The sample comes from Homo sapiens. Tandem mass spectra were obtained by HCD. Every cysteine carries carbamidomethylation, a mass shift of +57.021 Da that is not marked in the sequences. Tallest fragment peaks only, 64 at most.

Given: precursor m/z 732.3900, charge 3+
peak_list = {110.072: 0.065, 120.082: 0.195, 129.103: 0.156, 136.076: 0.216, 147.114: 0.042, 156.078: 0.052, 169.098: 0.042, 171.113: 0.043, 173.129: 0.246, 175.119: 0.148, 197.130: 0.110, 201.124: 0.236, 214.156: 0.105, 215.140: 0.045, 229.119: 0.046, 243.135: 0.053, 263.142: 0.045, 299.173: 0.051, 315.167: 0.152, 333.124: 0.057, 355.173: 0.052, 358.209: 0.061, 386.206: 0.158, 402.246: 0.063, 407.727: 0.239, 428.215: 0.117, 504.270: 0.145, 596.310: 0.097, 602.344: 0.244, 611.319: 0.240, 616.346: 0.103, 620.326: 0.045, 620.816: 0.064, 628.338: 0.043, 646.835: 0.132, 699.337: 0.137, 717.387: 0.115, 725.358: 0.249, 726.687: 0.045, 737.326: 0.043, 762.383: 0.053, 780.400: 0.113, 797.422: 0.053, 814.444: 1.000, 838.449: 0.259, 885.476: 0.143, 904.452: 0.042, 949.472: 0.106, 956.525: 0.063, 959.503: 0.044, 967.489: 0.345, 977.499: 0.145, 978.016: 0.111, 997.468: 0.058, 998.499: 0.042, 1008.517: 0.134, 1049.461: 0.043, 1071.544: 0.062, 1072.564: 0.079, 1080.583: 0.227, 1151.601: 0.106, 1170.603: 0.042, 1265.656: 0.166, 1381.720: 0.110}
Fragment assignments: 175.119 (y1); 402.246 (y3); 616.346 (y5); 717.387 (y6); 814.444 (y7); 407.727 (y7^2+); 885.476 (y8); 956.525 (y9); 1071.544 (y10); 1170.603 (y11); 977.499 (y18^2+); 299.173 (b3); 797.422 (b7); 620.326 (b11^2+); 1381.720 (b13); 780.400 (b7-17); 1008.517 (b9-17); 504.270 (b9-18^2+); 611.319 (b11-18^2+); 646.835 (b12-18^2+); 214.156 (a2); 169.098 (AP internal); 171.113 (LG internal); 173.129 (TV-28 internal); 201.124 (TV internal); 229.119 (VE internal)
Likeliest peptide: QLGDRLNVEVDAAPTVDLNR
Chance of being right: 99%
Calculated monoisotopic mass: 2194.1342 Da
Precursor mass error: +6.4 ppm
Matched intensity: 48%
Backbone bonds with an ion: 12 of 19
Organism: Homo sapiens
Measured neutral mass: 2194.148 Da
Residues whose order the peaks leave open: Q1-L2, D4-N7, V8-E9, V16-D17, L18-N19